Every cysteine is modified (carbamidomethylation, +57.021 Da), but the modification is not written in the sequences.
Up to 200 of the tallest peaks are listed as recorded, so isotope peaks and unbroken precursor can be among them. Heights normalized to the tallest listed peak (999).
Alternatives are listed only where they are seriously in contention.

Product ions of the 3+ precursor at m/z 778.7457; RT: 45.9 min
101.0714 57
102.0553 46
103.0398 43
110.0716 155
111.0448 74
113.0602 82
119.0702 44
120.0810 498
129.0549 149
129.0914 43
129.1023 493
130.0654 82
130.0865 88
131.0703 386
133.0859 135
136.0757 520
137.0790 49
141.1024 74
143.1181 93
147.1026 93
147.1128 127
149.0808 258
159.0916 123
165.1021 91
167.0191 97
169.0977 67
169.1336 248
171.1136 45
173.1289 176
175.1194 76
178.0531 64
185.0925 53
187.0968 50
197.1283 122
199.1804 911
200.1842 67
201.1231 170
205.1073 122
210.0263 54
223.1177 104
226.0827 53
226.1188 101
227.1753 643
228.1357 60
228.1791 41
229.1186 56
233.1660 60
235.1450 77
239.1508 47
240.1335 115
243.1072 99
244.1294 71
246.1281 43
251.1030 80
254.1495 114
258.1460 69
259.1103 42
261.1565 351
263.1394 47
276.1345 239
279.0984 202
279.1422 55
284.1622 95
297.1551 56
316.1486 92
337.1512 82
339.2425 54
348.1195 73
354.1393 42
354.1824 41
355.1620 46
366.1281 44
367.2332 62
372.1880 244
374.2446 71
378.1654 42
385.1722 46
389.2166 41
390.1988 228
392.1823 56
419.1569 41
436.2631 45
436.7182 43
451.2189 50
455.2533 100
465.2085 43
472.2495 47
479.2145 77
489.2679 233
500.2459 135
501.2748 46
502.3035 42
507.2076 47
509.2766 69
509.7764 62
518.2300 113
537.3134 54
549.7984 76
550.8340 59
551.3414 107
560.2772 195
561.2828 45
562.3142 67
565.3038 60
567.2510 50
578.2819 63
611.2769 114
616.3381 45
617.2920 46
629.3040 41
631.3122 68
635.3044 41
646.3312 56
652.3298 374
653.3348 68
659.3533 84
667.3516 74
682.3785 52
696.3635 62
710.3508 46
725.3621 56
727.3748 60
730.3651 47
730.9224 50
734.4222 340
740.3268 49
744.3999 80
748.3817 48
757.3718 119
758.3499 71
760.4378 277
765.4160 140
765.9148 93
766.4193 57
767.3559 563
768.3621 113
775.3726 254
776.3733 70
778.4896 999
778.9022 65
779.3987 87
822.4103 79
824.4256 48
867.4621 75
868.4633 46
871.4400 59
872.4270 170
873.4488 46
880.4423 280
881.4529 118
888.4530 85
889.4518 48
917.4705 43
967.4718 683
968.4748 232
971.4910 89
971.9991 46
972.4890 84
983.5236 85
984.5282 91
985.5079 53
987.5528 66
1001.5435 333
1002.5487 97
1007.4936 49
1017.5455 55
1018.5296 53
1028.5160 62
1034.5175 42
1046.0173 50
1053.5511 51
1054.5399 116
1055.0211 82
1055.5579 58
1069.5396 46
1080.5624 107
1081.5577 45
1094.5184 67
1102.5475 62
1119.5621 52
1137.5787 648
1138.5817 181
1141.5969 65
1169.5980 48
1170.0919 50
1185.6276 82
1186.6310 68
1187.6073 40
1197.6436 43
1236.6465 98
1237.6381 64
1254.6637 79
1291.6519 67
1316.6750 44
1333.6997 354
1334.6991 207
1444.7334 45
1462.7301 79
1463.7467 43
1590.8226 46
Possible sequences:
#1 ILFQNQKEPVGLSIDYVENK (0.99)
Molecular formula: C106H168N26O33 | Calculated mass: 2333.2267 Da | Error: -4.9 ppm | Backbone bonds with an ion: 18 of 19 | Measured neutral mass: 2333.215 Da | Order taken from the database: none
Peaks accounted for: 101.0714 = imm(Q), 102.0553 = imm(E), 120.0810 = imm(F), 129.1023 = y1-H2O, 130.0865 = y1-NH3, 136.0757 = imm(Y), 137.0790 = imm(Y) iso1, 143.1181 = internal GL-CO, 147.1128 = y1, 169.1336 = internal PV-CO, 171.1136 = internal GL, 173.1289 = internal LS-CO, 197.1283 = internal PV, 199.1804 = a2, 200.1842 = a2 iso1, 201.1231 = internal LS, 227.1753 = b2, 228.1791 = b2 iso1, 229.1186 = internal ID, 235.1450 = internal YV-CO, 240.1335 = internal KE-H2O, 243.1072 = internal QN, 244.1294 = y2-NH3, 251.1030 = internal DY-CO, 254.1495 = internal PVG, 258.1460 = internal KE, 261.1565 = y2, 263.1394 = internal YV, 276.1345 = internal FQ, 279.0984 = internal DY, 316.1486 = internal SID, 367.2332 = internal PVGL, 372.1880 = y3-H2O, 374.2446 = b3, 378.1654 = internal DYV, 389.2166 = internal LFQ, 390.1988 = y3, 392.1823 = internal IDY, 479.2145 = internal SIDY, 489.2679 = y4, 500.2459 = internal NQKE, 501.2748 = b8++, 502.3035 = b4, 507.2076 = internal DYVE, 549.7984 = b9++, 616.3381 = b5, 635.3044 = y5-NH3, 652.3298 = y5, 653.3348 = y5 iso1, 667.3516 = y12++, 727.3748 = b6-NH3, 744.3999 = b6, 767.3559 = y6, 768.3621 = y6 iso1, 880.4423 = y7, 881.4529 = y7 iso1, 967.4718 = y8, 968.4748 = y8 iso1, 983.5236 = b8-H2O, 984.5282 = b8-NH3, 1001.5435 = b8, 1002.5487 = b8 iso1, 1046.0173 = y18-NH3++, 1054.5399 = y18++, 1080.5624 = y9, 1081.5577 = y9 iso1, 1119.5621 = y10-H2O, 1137.5787 = y10, 1138.5817 = y10 iso1, 1236.6465 = y11, 1316.6750 = y12-NH3, 1333.6997 = y12, 1334.6991 = y12 iso1, 1444.7334 = y13-H2O, 1462.7301 = y13, 1590.8226 = y14

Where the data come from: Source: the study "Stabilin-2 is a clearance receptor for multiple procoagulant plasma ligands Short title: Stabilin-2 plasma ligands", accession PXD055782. Organism(s): Homo sapiens. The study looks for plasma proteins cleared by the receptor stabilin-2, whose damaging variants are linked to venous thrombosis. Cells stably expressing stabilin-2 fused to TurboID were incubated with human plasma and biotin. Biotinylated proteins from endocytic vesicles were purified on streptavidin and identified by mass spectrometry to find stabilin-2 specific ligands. Conditions of this sample: material: cultured cells incubated with human plasma; treatment: human plasma and biotin (TurboID proximity labeling); extract: streptavidin pull-down of biotinylated proteins. The proteins were cleaved with trypsin. Acquisition details: instrument Q Exactive, fragmentation HCD.